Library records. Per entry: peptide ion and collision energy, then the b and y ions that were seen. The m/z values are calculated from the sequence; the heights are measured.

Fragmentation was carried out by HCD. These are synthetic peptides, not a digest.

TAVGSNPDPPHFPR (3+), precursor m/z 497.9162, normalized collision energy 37
173.092  317 "b2"
175.119  33 "y1"
272.172  115 "y2"
278.653  146 "y4++"
327.180  157 "y5++"
329.182  6 "b4"
375.706  611 "y6++"
419.240  98 "y3"
433.219  15 "y7++"
481.746  54 "y8++"
530.257  7 "b6"
538.767  6 "y9++"
556.299  100 "y4"
653.352  225 "y5"
750.405  999 "y6"
865.432  13 "y7"
962.484  29 "y8"

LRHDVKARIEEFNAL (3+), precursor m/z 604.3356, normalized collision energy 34
132.102  390 "y1"
203.139  178 "y2"
261.643  51 "b4++"
270.192  80 "b2"
311.177  34 "b5++"
375.224  25 "b6++"
407.251  33 "b3"
488.794  66 "b8++"
522.278  548 "b4"
609.857  143 "b10++"
621.347  66 "b5"
674.378  574 "b11++"
747.912  398 "b12++"
749.442  18 "b6"
804.934  999 "b13++"
840.452  167 "b14++"

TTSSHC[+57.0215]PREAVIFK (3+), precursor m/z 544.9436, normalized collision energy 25
147.113  90 "y1"
203.103  199 "b2"
204.136  2 "y3++"
290.135  5 "b3"
294.181  76 "y2"
377.167  2 "b4"
407.265  12 "y3"
464.209  4 "b8++"
480.287  34 "y8++"
514.226  11 "b5"
528.730  5 "b9++"
560.303  78 "y9++"
564.249  28 "b10++"
577.371  3 "y5"
613.783  128 "b11++"
628.832  122 "y10++"
670.325  195 "b12++"
672.348  145 "y11++"
674.256  12 "b6"
715.864  999 "y12++"
743.859  90 "b13++"
766.388  97 "y13++"
959.567  7 "y8"
1119.598  3 "y9"
1226.558  6 "b11"
1339.642  6 "b12"

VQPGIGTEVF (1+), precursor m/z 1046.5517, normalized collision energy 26
228.134  29 "b2"
265.155  2 "y2"
325.187  17 "b3"
382.208  9 "b4"
394.197  1 "y3"
495.293  41 "b5"
552.314  12 "b6"
653.362  23 "b7"
665.350  15 "y6"
722.372  5 "y7"
782.404  52 "b8"
819.425  999 "y8"
881.473  73 "b9"
947.483  7 "y9"

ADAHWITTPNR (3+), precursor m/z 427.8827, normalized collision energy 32
175.119  281 "y1"
187.071  80 "b2"
193.611  184 "y3++"
289.162  134 "y2"
386.215  999 "y3"
395.167  234 "b4"
487.262  248 "y4"
581.247  161 "b5"
588.310  340 "y5"
694.331  60 "b6"
701.394  134 "y6"
887.473  197 "y7"